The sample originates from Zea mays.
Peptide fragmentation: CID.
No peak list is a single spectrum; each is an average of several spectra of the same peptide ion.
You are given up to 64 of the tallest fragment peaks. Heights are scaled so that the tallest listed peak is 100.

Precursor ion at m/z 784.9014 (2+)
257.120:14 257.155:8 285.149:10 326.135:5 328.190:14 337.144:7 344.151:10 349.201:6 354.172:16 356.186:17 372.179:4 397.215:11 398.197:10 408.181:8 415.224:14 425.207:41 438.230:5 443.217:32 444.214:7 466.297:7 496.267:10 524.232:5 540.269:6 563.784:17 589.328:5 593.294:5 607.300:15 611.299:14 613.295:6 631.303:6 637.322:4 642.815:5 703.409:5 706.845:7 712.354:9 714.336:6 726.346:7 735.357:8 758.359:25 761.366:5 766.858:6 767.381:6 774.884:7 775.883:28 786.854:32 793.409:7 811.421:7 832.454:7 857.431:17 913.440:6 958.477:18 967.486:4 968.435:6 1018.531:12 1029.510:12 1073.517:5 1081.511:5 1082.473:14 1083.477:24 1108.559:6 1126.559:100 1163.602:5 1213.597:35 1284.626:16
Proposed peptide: VGGAASPATVFDFTTK [99%]
Modified residues: none
Matched intensity: 68%
Annotation: y(10) 1126.559, b(6)-H2O 425.207, y(11) 1213.597, b(6) 443.217, prec-H2O++ 775.883, y(6) 758.359, b(11) 958.477, b(5) 356.186, y(10)++ 563.784, y(7) 857.431, y(12) 1284.626, y(11)++ 607.300, a(6) 415.224, b(8) 611.299, internal GGAA 257.120, a(5) 328.190, y(9) 1029.510, b(4) 285.149, y(4) 496.267, b(9) 712.354, a(4) 257.155, y(15)++ 735.357, b(10)-H2O 793.409, b(6) M+1 444.214, y(14)++ 706.845, y(15)-H2O++ 726.346, b(10) 811.421, y(10)-H2O 1108.559, y(3) 349.201, b(7) 540.269, internal PATVFD 631.303, b(12) 1073.517, b(8)-H2O 593.294, y(12)++ 642.815